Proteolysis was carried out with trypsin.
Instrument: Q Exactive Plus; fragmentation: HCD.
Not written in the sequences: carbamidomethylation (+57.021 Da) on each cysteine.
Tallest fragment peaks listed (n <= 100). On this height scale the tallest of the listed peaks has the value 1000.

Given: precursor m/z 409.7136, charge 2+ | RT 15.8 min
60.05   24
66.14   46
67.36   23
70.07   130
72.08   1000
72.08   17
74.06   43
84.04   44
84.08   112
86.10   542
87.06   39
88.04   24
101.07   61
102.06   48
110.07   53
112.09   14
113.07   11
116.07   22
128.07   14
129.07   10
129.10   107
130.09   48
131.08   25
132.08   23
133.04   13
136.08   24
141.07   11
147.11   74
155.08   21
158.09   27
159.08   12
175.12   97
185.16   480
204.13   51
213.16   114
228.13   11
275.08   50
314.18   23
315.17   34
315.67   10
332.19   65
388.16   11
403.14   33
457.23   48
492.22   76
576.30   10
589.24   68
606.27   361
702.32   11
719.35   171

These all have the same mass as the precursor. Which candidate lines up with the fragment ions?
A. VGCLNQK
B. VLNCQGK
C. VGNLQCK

B: VLNCQGK. The b and y ion matches total 2 for A, 7 for B and 2 for C.

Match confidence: 99%
Peak labels: {"immonium V": 72.08, "immonium Q-NH3": 84.04, "immonium K-NH3": 84.08, "immonium L/I": 86.10, "immonium N": 87.06, "immonium Q": 101.07, "y1-H2O": 129.10, "y1-NH3": 130.09, "immonium C(cam)": 133.04, "y1": 147.11, "a2": 185.16, "y2": 204.13, "b2": 213.16, "internal LN": 228.13, "internal NC": 275.08, "y3-H2O": 314.18, "y3-NH3": 315.17, "y3": 332.19, "internal LNC": 388.16, "internal NCQ": 403.14, "y4": 492.22, "y5-NH3": 589.24, "y5": 606.27, "y6-NH3": 702.32, "y6": 719.35}